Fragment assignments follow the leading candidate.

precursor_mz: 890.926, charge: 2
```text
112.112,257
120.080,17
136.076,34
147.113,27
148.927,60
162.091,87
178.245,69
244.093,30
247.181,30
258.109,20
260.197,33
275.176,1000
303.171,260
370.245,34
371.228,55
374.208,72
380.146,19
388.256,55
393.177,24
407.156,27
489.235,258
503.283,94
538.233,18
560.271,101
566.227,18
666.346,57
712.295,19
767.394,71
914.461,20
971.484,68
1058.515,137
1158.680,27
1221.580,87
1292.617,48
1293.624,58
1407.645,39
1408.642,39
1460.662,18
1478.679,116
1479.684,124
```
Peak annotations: 147.11 = y1 +K; 260.20 = y2 +L; 388.26 = y3 +Q; 503.28 = y4 +D; 666.35 = y5 +Y; 767.39 = y6 +T; 914.46 = y7 +F; 971.48 = y8 +G; 1058.52 = y9 +S; 1221.58 = y10 +Y; 1292.62 = y11 +A; 1407.65 = y12 +D; 1478.68 = y13 +A; 303.17 = b2 +(+26)-YI; 374.21 = b3 +A; 489.24 = b4 +D; 560.27 = b5 +A; 370.25 = y3-H2O; 371.23 = y3-NH3; 1460.66 = y13-H2O; 162.09 = a1; 275.18 = a2; 244.09 = DQ internal; 258.11 = ADA internal; 380.15 = TYD internal; 393.18 = SGFT internal; 407.16 = YDQ internal; 120.08 = imm. F; 136.08 = imm. Y; 1293.62 = y11 M+1; 1408.64 = y12 M+1; 1479.68 = y13 M+1
Candidates:
1. (+26)-YIADAYSGFTYDQLK - 0.85
2. something unlisted - 0.15
Modified residues: an acetaldehyde adduct on the N-terminus | Theoretical neutral mass: 1779.8356 Da | Cleavages seen: 13 of 14 | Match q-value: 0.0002 | Order taken from the database: Y1-I2

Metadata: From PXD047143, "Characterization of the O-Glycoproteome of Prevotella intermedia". Organism(s): Prevotella intermedia ATCC 25611 = DSM 20706. The sample: strain: ATCC 25611. Protease used: trypsin. MS used: Orbitrap Fusion Lumos.